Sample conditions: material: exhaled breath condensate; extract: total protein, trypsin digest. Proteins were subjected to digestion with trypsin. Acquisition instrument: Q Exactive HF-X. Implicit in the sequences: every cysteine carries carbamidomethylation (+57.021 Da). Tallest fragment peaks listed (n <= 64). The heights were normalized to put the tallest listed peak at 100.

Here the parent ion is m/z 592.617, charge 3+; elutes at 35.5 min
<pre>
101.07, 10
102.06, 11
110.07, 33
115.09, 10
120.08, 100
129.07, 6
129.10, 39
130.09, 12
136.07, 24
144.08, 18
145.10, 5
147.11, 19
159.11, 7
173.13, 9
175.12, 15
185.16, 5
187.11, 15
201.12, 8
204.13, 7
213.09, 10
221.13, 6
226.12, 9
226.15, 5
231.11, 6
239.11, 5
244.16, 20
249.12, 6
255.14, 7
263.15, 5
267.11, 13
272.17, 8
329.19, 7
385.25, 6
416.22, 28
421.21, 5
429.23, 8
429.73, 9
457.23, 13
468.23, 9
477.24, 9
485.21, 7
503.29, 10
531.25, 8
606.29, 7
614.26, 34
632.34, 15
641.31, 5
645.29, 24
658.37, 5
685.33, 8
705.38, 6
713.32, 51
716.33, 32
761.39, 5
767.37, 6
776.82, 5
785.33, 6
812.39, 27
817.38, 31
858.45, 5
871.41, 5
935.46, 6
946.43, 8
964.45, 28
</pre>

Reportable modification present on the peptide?
None to report.

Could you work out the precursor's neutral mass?
With 1.00728 as the proton mass, (m/z − 1.00728) × 3 = 1774.829 Da.

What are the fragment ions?
y1 +R = 175.12 | y2 +P = 272.17 | y3 +G = 329.19 | y4 +S = 416.22 | y5 +D = 531.25 | y6 +N = 645.29 | y7 +A = 716.33 | y8 +T = 817.38 | y9 +F = 964.45 | b2 +HE = 267.11 | b4 +FA = 485.21 | b5 +E = 614.26 | b6 +V = 713.32 | b7 +V = 812.39 | y2-17 = 255.14 | y9-18 = 946.43 | a2 = 239.11 | a6 = 685.33 | internal FT-28 = 221.13 | internal FT-18 = 231.11 | internal FT = 249.12 | imm(E) = 102.06 | imm(H) = 110.07 | imm(F) = 120.08

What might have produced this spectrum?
{"HEFAEVVFTANDSGPR": 0.99}

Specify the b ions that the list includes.
b2, b4, b5, b6 and b7.